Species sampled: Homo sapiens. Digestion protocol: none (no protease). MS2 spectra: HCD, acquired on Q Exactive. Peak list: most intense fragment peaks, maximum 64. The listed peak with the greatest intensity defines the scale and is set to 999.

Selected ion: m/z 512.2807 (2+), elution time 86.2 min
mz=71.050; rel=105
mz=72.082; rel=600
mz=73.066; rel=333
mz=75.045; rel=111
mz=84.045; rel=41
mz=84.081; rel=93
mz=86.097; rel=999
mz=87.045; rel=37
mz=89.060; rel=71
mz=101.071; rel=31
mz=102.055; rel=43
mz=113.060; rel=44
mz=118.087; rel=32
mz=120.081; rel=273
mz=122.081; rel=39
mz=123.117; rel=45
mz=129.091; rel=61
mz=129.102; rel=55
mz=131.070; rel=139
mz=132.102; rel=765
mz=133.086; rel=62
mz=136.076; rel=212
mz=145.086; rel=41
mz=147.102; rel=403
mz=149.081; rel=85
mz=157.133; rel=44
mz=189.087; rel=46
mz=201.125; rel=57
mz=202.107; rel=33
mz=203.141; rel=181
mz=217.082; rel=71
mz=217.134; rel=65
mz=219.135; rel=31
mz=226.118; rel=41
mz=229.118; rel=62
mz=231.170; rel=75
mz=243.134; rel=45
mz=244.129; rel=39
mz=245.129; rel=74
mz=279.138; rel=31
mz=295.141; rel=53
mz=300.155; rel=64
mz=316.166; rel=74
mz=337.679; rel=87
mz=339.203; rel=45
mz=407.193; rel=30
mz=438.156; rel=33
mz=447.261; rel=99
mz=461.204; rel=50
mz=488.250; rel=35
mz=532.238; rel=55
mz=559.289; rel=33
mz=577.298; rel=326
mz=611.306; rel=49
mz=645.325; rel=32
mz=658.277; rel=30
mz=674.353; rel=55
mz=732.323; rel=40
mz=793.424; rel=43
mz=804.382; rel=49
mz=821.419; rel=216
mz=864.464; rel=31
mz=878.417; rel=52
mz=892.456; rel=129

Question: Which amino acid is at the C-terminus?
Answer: L/I (leucine or isoleucine).

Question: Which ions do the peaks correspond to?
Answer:
132.102,y1
203.141,y2
447.261,y4
244.129,b2
577.298,b5
674.353,b6
337.679,b6++
821.419,b7
892.456,b8
226.118,b2-H2O
339.203,b3-H2O
559.289,b5-H2O
793.424,a7
864.464,a8
201.125,DL-CO internal
217.134,PF-CO internal
229.118,DL internal
245.129,PF internal
316.166,PFA internal
84.081,K-NH3 immonium
86.097,L/I immonium
120.081,F immonium
136.076,Y immonium

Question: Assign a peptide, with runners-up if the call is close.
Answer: KDLGYPFAL (prob. 0.98)

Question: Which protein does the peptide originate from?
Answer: Kinetochore protein NDC80 homolog (NDC80, O14777), residues 156 to 164.

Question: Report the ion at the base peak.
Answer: m/z 86.097, ion L/I immonium, the immonium ion of leucine or isoleucine.

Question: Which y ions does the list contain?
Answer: y1, y2 and y4.